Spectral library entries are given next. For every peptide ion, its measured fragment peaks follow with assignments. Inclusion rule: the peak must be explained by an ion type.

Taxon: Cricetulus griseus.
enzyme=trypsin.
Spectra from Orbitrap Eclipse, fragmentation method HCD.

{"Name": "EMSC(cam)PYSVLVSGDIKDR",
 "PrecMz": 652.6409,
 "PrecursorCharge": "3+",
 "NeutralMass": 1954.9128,
 "msms": [[159.112, 176, "internal SV-CO"], [175.119, 236, "y1"], [185.164, 281, "internal VL-CO"], [187.108, 180, "internal SV"], [213.159, 160, "internal VL"], [233.095, 492, "a2"], [233.128, 321, "internal PY-CO"], [243.079, 166, "b2-H2O"], [248.069, 201, "internal SC(cam)"], [261.090, 132, "b2"], [261.123, 213, "internal PY"], [395.705, 106, "y7^2"], [447.225, 171, "internal PYSV"], [501.786, 119, "y9^2"], [531.327, 170, "y4"], [536.939, 129, "y14^3"], [560.307, 201, "internal PYSVL"], [594.831, 187, "y11^2"], [703.368, 324, "y6"], [715.883, 122, "y13-H2O^2"], [724.889, 999, "y13^2"], [790.403, 902, "y7"], [848.417, 141, "y15^2"], [889.470, 670, "y8"], [1002.557, 629, "y9"], [1101.617, 127, "y10"], [1188.656, 306, "y11"], [1448.772, 106, "y13"]]}
Assignment confidence: 99%